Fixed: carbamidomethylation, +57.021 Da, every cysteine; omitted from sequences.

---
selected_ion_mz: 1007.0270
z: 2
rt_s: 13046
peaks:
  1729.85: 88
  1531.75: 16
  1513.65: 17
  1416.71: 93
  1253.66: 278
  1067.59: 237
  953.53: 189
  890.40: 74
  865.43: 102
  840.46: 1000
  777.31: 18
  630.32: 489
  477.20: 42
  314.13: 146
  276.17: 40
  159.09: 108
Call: LGLPTDYWNLPLPQETR
Confidence: 99%
Next best: -
Elemental formula: C93H141N23O27 | Calculated monoisotopic mass: 2012.0367 Da | Share of listed intensity explained: 97% | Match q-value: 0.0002 | Species: Pseudomonas putida | Stretches of unproven order: L1-L3, P4-T5, P11-L12, P13-E15, T16-R17
Peak annotations: 159.09: immonium W | 276.17: y2 | 314.13: int(PTD) | 477.20: int(PTDY) | 630.32: y5 | 777.31: int(PTDYWN) | 840.46: y7 | 865.43: y14++ | 953.53: y8 | 1067.59: y9 | 1253.66: y10 | 1416.71: y11 | 1531.75: y12 | 1729.85: y14

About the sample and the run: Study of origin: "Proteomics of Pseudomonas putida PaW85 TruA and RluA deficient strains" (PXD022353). Sampled organism(s): Pseudomonas putida KT2440. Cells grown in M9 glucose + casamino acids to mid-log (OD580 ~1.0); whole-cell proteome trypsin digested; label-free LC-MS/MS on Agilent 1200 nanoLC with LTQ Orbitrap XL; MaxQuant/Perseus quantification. Recorded for this sample: strain: PaW85 (KT2440 isogenic); material: whole cells; genotype: rluA deletion; medium: M9 glucose + casamino acids; time: mid-log phase. The protease here was trypsin. The experiment used LTQ Orbitrap XL as its mass spectrometer.